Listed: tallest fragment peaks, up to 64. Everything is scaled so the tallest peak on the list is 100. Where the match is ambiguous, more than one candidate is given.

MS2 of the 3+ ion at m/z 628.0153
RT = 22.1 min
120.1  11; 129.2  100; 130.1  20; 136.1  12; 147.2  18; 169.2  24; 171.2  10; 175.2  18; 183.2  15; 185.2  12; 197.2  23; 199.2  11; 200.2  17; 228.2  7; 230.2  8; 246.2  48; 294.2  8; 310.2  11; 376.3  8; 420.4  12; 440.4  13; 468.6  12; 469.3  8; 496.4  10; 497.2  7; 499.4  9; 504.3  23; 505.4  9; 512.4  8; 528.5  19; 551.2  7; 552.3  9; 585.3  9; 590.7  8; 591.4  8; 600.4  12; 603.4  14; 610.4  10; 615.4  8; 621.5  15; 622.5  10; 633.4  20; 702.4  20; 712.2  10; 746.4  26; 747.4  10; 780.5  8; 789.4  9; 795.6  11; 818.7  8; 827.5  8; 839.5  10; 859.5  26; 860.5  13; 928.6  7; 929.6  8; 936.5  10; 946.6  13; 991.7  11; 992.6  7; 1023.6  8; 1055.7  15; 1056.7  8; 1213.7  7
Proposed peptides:
1. ERFTVLISPHVNKDAR | 99%
Molecular formula: C83H136N26O24 | Mass error: +1.1 ppm | Backbone bonds with an ion: 9 of 15 | Protein: Small ribosomal subunit protein uS10 (rpsJ, P0A7R7) | Position in protein: 47-62 | Species: Escherichia coli
Fragment annotation: {"y1": 175.2, "y2": 246.2, "y5": 603.4, "y6": 702.4, "y7": 839.5, "y7^2": 420.4, "y8": 936.5, "y9": 1023.6, "y9^2": 512.4, "b5": 633.4, "b6": 746.4, "b7": 859.5, "b8": 946.6, "y2-H2O": 228.2, "b5-H2O": 615.4, "b8-H2O": 928.6, "b8-NH3": 929.6, "y15^3 or y5-H2O": 585.3, "Imm-F": 120.1, "b6+i": 747.4, "b7+i": 860.5}

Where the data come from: Organism of origin: Escherichia coli. Sample details: material: cell pellet; medium: Mueller-Hinton II broth; time: overnight culture. Proteins were cut into peptides with trypsin. Setup: Orbitrap Fusion Lumos, HCD. Expect fragment mass errors of up to 0.5 m/z.